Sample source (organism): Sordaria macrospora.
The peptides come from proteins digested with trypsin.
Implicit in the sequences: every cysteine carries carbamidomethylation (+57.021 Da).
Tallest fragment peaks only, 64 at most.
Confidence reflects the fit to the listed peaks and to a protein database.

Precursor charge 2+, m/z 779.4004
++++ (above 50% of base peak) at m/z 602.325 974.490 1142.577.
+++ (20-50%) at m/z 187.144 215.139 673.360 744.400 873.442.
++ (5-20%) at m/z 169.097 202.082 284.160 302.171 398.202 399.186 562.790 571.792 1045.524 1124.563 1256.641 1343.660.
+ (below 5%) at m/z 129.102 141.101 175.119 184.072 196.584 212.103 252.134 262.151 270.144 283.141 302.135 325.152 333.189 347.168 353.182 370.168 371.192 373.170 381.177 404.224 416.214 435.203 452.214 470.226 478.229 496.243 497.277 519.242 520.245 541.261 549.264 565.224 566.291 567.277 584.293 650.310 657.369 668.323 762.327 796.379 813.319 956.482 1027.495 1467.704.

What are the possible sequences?
TLSNPATEAAPTAASR
Match confidence: 99%
Runners-up: none

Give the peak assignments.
[(1142.577, "y12"), (602.325, "y6"), (974.490, "y10"), (744.400, "y8"), (873.442, "y9"), (673.360, "y7"), (187.144, "a2"), (215.139, "b2"), (1045.524, "y11"), (571.792, "y12(2+)"), (1343.660, "y14"), (562.790, "y12-H2O(2+)"), (398.202, "b4-H2O"), (284.160, "b3-H2O"), (1124.563, "y12-H2O"), (302.171, "b3"), (169.097, "PA internal"), (202.082, "SN internal"), (399.186, "b4-NH3"), (416.214, "b4"), (496.243, "b5-NH3"), (567.277, "b6-NH3"), (270.144, "PAT internal"), (141.101, "PA-CO internal"), (541.261, "PATEAA internal"), (470.226, "PATEA internal"), (175.119, "y1"), (252.134, "PAT-H2O internal"), (212.103, "NP internal"), (404.224, "y4"), (333.189, "y3"), (262.151, "y2"), (566.291, "b6-H2O"), (283.141, "NPA internal"), (302.135, "ATE internal"), (668.323, "b7-NH3"), (373.170, "ATEA internal"), (184.072, "SN-H2O internal"), (796.379, "b8-H2O")]

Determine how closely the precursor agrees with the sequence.
With a calculated m/z of 779.3970, the error comes to +4.4 ppm.

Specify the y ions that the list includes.
y1, y2, y3, y4, y6, y7, y8, y9, y10, y11, y12 and y14.

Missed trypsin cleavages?
The peptide contains none.